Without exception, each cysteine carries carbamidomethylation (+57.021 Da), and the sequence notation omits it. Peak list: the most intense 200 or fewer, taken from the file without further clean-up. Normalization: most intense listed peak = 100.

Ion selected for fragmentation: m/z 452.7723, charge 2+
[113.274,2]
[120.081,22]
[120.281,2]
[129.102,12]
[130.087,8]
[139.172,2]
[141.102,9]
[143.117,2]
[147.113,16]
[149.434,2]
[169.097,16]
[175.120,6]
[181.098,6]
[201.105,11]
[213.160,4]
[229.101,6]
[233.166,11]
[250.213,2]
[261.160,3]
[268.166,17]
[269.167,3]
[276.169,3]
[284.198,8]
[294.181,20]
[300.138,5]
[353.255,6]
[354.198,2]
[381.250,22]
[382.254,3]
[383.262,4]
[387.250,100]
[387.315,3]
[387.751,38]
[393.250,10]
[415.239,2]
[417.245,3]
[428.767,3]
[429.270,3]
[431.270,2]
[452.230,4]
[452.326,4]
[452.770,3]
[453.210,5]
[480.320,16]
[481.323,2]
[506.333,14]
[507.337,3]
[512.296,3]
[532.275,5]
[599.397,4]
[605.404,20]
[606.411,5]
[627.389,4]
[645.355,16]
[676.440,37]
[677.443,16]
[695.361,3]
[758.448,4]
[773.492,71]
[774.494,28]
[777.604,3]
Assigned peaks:
147.113 y1 +K
294.181 y2 +F
393.250 y3 +V
506.333 y4 +L
605.404 y5 +V
676.440 y6 +A
773.492 y7 +P
387.250 y7++
229.101 b2 +MP
300.138 b3 +A
129.102 y1-H2O
130.087 y1-NH3
276.169 y2-H2O
201.105 a2
452.770 prec++
141.102 internal-PA-CO
169.097 internal-PA
213.160 internal-VL
268.166 internal-PAV
284.198 internal-AVL
381.250 internal-PAVL
383.262 internal-AVLV
480.320 internal-PAVLV
627.389 internal-PAVLVF
120.081 imm(F)
269.167 internal-PAV isotope
382.254 internal-PAVL isotope
387.751 y7++ isotope
481.323 internal-PAVLV isotope
507.337 y4 isotope
606.411 y5 isotope
677.443 y6 isotope
774.494 y7 isotope
Best match: MPAVLVFK, near certain, 99%
Molecular formula: C44H73N9O9S
Monoisotopic mass: 903.5252 Da
Precursor error: +5.4 ppm
Bonds covered: 7 of 7
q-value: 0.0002
Protein: Protein disulfide-isomerase TMX3 (Tmx3, Q8BXZ1)
Species: Mus musculus
Measured neutral mass: 903.530 Da

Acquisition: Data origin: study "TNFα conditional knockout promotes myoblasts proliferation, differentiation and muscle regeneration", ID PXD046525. Source species: Mus musculus. The sample: material: primary myoblasts; genotype: floxed control (Tnf flox); time: 2 days differentiation; extract: cytoplasmic protein fraction. Proteolysis: trypsin. These are HCD spectra acquired on Orbitrap Exploris 480.